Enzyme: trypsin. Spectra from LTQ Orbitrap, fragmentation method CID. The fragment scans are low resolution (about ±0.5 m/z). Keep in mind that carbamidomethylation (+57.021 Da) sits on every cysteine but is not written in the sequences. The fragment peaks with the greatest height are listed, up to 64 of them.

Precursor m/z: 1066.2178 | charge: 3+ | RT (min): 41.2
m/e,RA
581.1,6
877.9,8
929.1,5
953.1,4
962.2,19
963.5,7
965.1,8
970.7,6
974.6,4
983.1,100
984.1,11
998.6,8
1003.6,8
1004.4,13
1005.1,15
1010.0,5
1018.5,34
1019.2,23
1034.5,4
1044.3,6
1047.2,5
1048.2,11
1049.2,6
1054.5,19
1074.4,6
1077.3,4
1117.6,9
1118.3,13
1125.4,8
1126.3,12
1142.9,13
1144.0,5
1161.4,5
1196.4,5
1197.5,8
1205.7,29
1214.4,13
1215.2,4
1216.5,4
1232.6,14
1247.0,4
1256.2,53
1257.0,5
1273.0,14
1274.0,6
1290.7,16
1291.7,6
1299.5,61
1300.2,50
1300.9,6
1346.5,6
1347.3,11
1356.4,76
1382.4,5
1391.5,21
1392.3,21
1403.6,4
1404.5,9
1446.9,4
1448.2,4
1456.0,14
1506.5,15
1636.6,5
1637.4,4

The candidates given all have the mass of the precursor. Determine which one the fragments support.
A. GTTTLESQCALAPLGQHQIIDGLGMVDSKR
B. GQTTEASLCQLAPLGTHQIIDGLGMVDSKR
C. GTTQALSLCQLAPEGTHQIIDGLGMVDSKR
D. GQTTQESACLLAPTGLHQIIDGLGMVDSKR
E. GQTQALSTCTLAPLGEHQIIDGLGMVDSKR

E = GQTQALSTCTLAPLGEHQIIDGLGMVDSKR.

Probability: 99%
Assigned peaks:
m/z 877.9: y16++
m/z 962.2: y9
m/z 983.1: y18++
m/z 1004.4: b19++ or y28+++
m/z 1018.5: y19++
m/z 1047.2: y29+++
m/z 1048.2: b10
m/z 1049.2: b10 13C
m/z 1077.3: y10
m/z 1118.3: b21++
m/z 1125.4: y21++
m/z 1161.4: b11
m/z 1196.4: y22-H2O++
m/z 1205.7: y22++
m/z 1214.4: b12-H2O
m/z 1215.2: b12-H2O 13C
m/z 1232.6: b12
m/z 1247.0: y23-H2O++
m/z 1256.2: y23++
m/z 1290.7: y24-H2O++
m/z 1299.5: y24++
m/z 1346.5: b26++
m/z 1356.4: y25++
m/z 1391.5: y26++
m/z 1404.5: b27++
m/z 1456.0: y27++
m/z 1506.5: y28++